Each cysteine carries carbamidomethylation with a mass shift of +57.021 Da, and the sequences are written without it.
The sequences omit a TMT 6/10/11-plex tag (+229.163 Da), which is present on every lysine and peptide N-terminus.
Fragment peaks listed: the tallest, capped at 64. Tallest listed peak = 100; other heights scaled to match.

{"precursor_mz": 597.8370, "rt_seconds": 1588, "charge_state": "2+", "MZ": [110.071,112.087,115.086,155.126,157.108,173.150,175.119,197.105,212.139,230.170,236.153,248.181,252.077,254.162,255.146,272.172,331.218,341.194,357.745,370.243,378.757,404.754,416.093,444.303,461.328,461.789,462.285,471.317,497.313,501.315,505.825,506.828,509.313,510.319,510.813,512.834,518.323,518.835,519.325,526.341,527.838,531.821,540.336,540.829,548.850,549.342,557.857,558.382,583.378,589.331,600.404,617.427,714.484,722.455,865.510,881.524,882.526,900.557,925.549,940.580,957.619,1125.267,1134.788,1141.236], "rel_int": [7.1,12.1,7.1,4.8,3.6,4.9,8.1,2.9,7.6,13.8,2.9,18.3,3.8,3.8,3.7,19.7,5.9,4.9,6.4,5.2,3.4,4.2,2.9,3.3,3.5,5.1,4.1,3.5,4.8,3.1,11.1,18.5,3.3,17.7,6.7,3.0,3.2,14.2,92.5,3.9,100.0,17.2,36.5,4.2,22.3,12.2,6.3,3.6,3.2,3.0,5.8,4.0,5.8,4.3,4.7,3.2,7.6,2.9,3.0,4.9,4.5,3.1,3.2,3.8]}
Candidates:
  TLRRS[Phospho]PR (good)
Modified residues: phosphorylation on S5 | Elemental formula: C44[13C]4H89N17[15N]O15P | Calculated monoisotopic mass: 1193.6597 Da | Precursor error: -0.2 ppm | Taxon: Homo sapiens | Precursor neutral mass: 1193.659 Da | Residues whose order the peaks leave open: none
Annotation: {"y1": 175.119, "y2": 272.172, "b1": 331.218, "b2": 444.303, "b3": 600.404, "b4^2": 378.757, "y1-H2O": 157.108, "y2-H2O": 254.162, "y2-NH3": 255.146, "y3-H3PO4": 341.194, "b3-NH3": 583.378, "b4-NH3^2": 370.243, "b6-H3PO4^2": 461.789, "parent-H3PO4^2": 548.850, "R-NH3 immonium": 112.087, "tag ion": 230.170}

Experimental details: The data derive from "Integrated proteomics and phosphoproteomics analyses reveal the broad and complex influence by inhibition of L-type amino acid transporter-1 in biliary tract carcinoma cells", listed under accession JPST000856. Organism: Homo sapiens. Sample conditions: strain: HuCCT1; material: biliary tract cancer cells; extract: IMAC phosphopeptide enrichment. Enzyme: trypsin. Note that the instrument was Q Exactive.